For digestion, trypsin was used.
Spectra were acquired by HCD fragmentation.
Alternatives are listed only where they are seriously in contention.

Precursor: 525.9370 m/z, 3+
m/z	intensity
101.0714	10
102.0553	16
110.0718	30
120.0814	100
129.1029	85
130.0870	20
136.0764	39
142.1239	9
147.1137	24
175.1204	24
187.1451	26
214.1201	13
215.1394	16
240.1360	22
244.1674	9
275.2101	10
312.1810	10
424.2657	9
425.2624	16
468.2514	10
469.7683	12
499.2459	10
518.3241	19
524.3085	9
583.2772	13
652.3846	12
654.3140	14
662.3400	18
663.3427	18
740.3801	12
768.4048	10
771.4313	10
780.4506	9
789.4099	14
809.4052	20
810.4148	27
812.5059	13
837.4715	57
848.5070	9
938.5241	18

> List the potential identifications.
[Gln->pyro-Glu]-QKEVDALFEEEKK
Confidence: high

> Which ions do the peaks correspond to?
101.0714 [Q immonium], 102.0553 [E immonium], 120.0814 [F immonium], 129.1029 [y1-H2O], 130.0870 [y1-NH3], 147.1137 [y1], 240.1360 [b2], 275.2101 [y2], 468.2514 [b4], 583.2772 [b5], 654.3140 [b6], 662.3400 [y5], 809.4052 [y6]

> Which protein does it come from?
Mitochondrial import inner membrane translocase subunit TIM50 (TIM50, Q02776), residues 456 to 468.

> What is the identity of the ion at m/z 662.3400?
m/z 662.3400 is assigned as y5, that is, the last 5 residues (EEEKK), charge 1+.

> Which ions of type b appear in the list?
b2, b4, b5 and b6.

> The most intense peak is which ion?
m/z 120.0814 is due to F immonium, that is, the immonium ion of phenylalanine.